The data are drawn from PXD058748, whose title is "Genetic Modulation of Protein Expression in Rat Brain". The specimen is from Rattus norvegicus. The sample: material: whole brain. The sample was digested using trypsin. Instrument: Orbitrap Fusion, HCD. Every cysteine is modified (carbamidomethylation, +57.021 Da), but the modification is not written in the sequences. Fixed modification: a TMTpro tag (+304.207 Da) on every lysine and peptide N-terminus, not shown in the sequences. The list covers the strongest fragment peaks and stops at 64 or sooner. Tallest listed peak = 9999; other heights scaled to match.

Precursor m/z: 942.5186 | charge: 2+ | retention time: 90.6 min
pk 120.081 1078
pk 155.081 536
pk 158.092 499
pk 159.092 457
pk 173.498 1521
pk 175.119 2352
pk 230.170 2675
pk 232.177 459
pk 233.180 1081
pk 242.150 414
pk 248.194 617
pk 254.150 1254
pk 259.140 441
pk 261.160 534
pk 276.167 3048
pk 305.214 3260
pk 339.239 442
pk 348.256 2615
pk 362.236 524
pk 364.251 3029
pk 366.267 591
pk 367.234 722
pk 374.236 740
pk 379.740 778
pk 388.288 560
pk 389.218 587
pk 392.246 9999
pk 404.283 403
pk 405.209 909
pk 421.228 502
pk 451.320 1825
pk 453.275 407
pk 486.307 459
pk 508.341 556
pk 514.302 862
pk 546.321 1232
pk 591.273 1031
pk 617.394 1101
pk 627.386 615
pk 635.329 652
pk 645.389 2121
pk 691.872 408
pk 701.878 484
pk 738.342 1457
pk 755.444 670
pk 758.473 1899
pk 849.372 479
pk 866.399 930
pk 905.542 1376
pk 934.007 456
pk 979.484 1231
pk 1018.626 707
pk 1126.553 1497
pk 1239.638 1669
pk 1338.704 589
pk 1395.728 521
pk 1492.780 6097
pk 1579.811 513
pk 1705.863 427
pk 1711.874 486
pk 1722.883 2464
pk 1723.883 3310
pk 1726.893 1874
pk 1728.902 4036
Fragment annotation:
392.246	b1
1492.780	y13
305.214	whole tag
276.167	y2
364.251	a1
175.119	y1
645.389	b4
758.473	b5
1239.638	y10
1126.553	y9
738.342	y6
905.542	b6
254.150	int PGV
546.321	b3
979.484	y8
617.394	a4
120.081	immonium F
591.273	y5
866.399	y7
405.209	y3
514.302	int PGVLF
367.234	int PGVL
1018.626	b7
627.386	int PGVLFL
1338.704	y11
389.218	int FLQ
155.081	int PG
261.160	int LF
1395.728	y12
158.092	y1-NH3
849.372	y7-NH3
934.007	parent-NH3^2
259.140	y2-NH3
242.150	int LQ
Potential peptides: {"SPGVLFLQFGEETR": 0.90}
Elemental formula: C80[13C]7H135N19[15N]2O25; Error: +6.0 ppm; Intensity explained: 63%; Bond coverage: 12 of 13; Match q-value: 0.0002; Neutral mass: 1883.023 Da; Order taken from the database: G10-E11